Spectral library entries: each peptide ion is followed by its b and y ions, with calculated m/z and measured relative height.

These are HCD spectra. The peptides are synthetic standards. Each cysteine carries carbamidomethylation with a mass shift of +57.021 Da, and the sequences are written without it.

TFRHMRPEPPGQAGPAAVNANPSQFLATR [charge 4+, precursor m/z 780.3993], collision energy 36
1) 781.886 → 1000 = b14^2
2) 919.500 → 840 = y8
3) 901.449 → 390 = b17^2
4) 865.931 → 360 = b16^2
5) 717.857 → 310 = b12^2
6) 175.119 → 300 = y1
7) 822.447 → 230 = y7
8) 735.415 → 200 = y6
9) 1033.542 → 200 = y9
10) 753.375 → 190 = b13^2
11) 607.356 → 170 = y5
12) 653.827 → 130 = b11^2
13) 1055.520 → 130 = b8
14) 347.204 → 120 = y3
15) 1008.005 → 120 = b19^2
16) 1218.623 → 120 = y11
17) 478.907 → 100 = b12^3
18) 502.586 → 100 = b13^3
19) 528.264 → 100 = b8^2
20) 1104.580 → 100 = y10
21) 950.984 → 90 = b18^2
22) 830.412 → 80 = b15^2
23) 1100.545 → 70 = b21^2
24) 1043.524 → 60 = b20^2
25) 405.224 → 50 = b3
26) 460.288 → 50 = y4
27) 601.302 → 50 = b17^3
28) 276.167 → 40 = y2
29) 521.593 → 40 = b14^3
30) 673.324 → 40 = b5
31) 696.018 → 40 = b20^3
32) 957.491 → 40 = y27^3
33) 517.275 → 30 = y9^2

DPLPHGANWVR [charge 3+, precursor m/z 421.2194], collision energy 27
1) 468.744 → 1000 = y8^2
2) 420.217 → 970 = y7^2
3) 702.368 → 490 = y6
4) 525.286 → 260 = y9^2
5) 574.310 → 230 = y4
6) 213.087 → 190 = b2
7) 839.427 → 130 = y7
8) 274.187 → 110 = y2
9) 175.119 → 100 = y1
10) 573.812 → 70 = y10^2
11) 645.347 → 70 = y5
12) 326.171 → 60 = b3
13) 936.480 → 50 = y8
14) 287.658 → 30 = y4^2
15) 423.224 → 10 = b4

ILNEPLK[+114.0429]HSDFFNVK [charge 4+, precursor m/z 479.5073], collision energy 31
1) 723.380 → 1000 = y11^2
2) 618.312 → 220 = y9^2
3) 482.589 → 190 = y11^3
4) 227.175 → 170 = b2
5) 147.113 → 140 = y1
6) 654.361 → 130 = y5
7) 787.902 → 130 = y12^2
8) 844.923 → 130 = y13^2
9) 856.420 → 130 = y7
10) 993.479 → 130 = y8
11) 601.313 → 110 = y14^3
12) 507.293 → 100 = y4
13) 674.854 → 100 = y10^2
14) 360.224 → 90 = y3
15) 246.181 → 80 = y2
16) 497.243 → 80 = y8^2
17) 341.218 → 70 = b3
18) 470.261 → 60 = b4
19) 769.388 → 60 = y6
20) 563.618 → 50 = y13^3
21) 590.305 → 50 = b14^3
22) 567.314 → 30 = b5
23) 1235.617 → 20 = y9

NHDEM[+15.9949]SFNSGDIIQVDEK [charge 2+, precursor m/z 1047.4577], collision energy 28
1) 252.109 → 1000 = b2
2) 391.182 → 750 = y3
3) 618.309 → 750 = y5
4) 276.155 → 583 = y2
5) 490.251 → 500 = y4
6) 731.393 → 417 = y6
7) 1476.606 → 417 = b13
8) 844.477 → 333 = y7
9) 1451.701 → 333 = y13
10) 367.136 → 250 = b3
11) 496.179 → 250 = b4
12) 990.436 → 250 = y17^2
13) 991.357 → 250 = b8
14) 1103.558 → 250 = y10
15) 1217.601 → 250 = y11
16) 1250.438 → 250 = b11
17) 1363.522 → 250 = b12
18) 147.113 → 167 = y1
19) 1842.806 → 167 = y16
20) 877.315 → 83 = b7
21) 1703.733 → 83 = b15

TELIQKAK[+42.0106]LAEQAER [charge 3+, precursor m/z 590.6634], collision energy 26
1) 770.446 → 1000 = y13^2
2) 713.904 → 410 = y12^2
3) 231.098 → 390 = b2
4) 657.362 → 200 = y11^2
5) 703.337 → 150 = y6
6) 344.182 → 140 = b3
7) 632.300 → 120 = y5
8) 593.333 → 110 = y10^2
9) 816.421 → 110 = y7
10) 503.257 → 70 = y4
11) 1057.564 → 70 = y9
12) 834.968 → 60 = y14^2
13) 477.785 → 50 = b8^2
14) 986.527 → 40 = y8
15) 375.199 → 30 = y3
16) 954.562 → 30 = b8
17) 1185.659 → 30 = y10
18) 175.119 → 20 = y1
19) 457.266 → 20 = b4
20) 585.324 → 20 = b5
21) 493.767 → 10 = y8^2

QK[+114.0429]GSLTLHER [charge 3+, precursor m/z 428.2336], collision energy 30
1) 441.220 → 1000 = y3
2) 554.305 → 550 = y4
3) 221.114 → 470 = y3^2
4) 428.225 → 420 = b3
5) 655.352 → 400 = y5
6) 456.749 → 330 = y8^2
7) 175.119 → 300 = y1
8) 304.162 → 300 = y2
9) 328.180 → 170 = y5^2
10) 277.656 → 140 = y4^2
11) 384.722 → 70 = y6^2
12) 855.468 → 70 = y7
13) 768.436 → 50 = y6
14) 912.490 → 50 = y8
15) 628.341 → 40 = b5
16) 729.389 → 30 = b6
17) 371.204 → 20 = b2

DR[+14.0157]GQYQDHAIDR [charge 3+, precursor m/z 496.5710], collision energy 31
1) 474.267 → 1000 = y4
2) 877.380 → 650 = b7
3) 306.167 → 470 = y5^2
4) 175.119 → 440 = y1
5) 611.326 → 420 = y5
6) 403.230 → 370 = y3
7) 471.231 → 360 = b4
8) 507.723 → 360 = b8^2
9) 726.353 → 310 = y6
10) 762.353 → 280 = b6
11) 543.242 → 230 = b9^2
12) 634.294 → 190 = b5
13) 657.297 → 160 = b11^2
14) 363.680 → 130 = y6^2
15) 290.146 → 60 = y2
16) 601.781 → 60 = y10^2

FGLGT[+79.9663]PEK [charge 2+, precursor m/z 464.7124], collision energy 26
1) 781.349 → 1000 = y7
2) 205.097 → 400 = b2
3) 611.244 → 400 = y5
4) 724.328 → 380 = y6
5) 373.208 → 300 = y3
6) 147.113 → 120 = y1
7) 362.667 → 120 = y6^2
8) 318.181 → 40 = b3
9) 375.203 → 20 = b4

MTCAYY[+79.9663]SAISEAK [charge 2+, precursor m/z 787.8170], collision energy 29
1) 1111.471 → 1000 = y9
2) 1182.508 → 810 = y10
3) 948.407 → 650 = y8
4) 671.773 → 600 = y11^2
5) 434.225 → 480 = y4
6) 705.378 → 320 = y7
7) 1342.538 → 260 = y11
8) 393.126 → 180 = b3
9) 218.150 → 170 = y2
10) 233.095 → 170 = b2
11) 556.239 → 150 = y9^2
12) 464.163 → 130 = b4
13) 547.309 → 130 = y5
14) 722.297 → 110 = y12^2
15) 618.346 → 100 = y6
16) 147.113 → 70 = y1
17) 591.758 → 60 = y10^2
18) 1443.586 → 60 = y12
19) 347.193 → 50 = y3
20) 870.256 → 30 = b6
21) 627.227 → 20 = b5
22) 1028.325 → 10 = b8

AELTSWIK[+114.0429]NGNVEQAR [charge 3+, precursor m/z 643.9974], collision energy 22
1) 201.087 → 1000 = b2
2) 865.453 → 950 = y14^2
3) 808.911 → 870 = y13^2
4) 758.387 → 560 = y12^2
5) 503.257 → 530 = y4
6) 714.871 → 500 = y11^2
7) 621.831 → 460 = y10^2
8) 565.289 → 450 = y9^2
9) 314.171 → 400 = b3
10) 602.326 → 320 = y5
11) 415.219 → 300 = b4
12) 887.433 → 270 = y8
13) 773.390 → 230 = y7
14) 716.369 → 190 = y6
15) 842.918 → 190 = b14^2
16) 1043.552 → 170 = b8
17) 801.414 → 160 = b7
18) 175.119 → 150 = y1
19) 374.215 → 100 = y3
20) 1129.571 → 80 = y9
21) 502.251 → 70 = b5
22) 579.301 → 70 = b9^2
23) 246.156 → 60 = y2
24) 387.199 → 60 = y7^2
25) 522.280 → 60 = b8^2
26) 444.220 → 50 = y8^2

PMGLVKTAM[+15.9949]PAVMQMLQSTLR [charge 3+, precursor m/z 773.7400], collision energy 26
1) 606.828 → 1000 = b12^2
2) 717.425 → 833 = y6
3) 848.466 → 833 = y7
4) 1107.565 → 833 = y9
5) 557.293 → 750 = b11^2
6) 976.524 → 750 = y8
7) 604.341 → 583 = y5
8) 945.490 → 500 = b9
9) 476.283 → 417 = y4
10) 736.377 → 417 = b14^2
11) 1206.633 → 417 = y10
12) 687.865 → 333 = y12^2
13) 1046.060 → 333 = y19^2
14) 175.119 → 250 = y1
15) 229.101 → 250 = b2
16) 399.206 → 250 = b4
17) 498.274 → 250 = b5
18) 672.348 → 250 = b13^2
19) 801.897 → 250 = b15^2
20) 922.469 → 250 = b17^2
21) 389.251 → 167 = y3
22) 554.286 → 167 = y9^2
23) 911.473 → 167 = y16^2
24) 961.007 → 167 = y17^2
25) 1111.580 → 167 = y20^2
26) 1113.579 → 167 = b11
27) 1212.648 → 167 = b12
28) 1374.723 → 167 = y12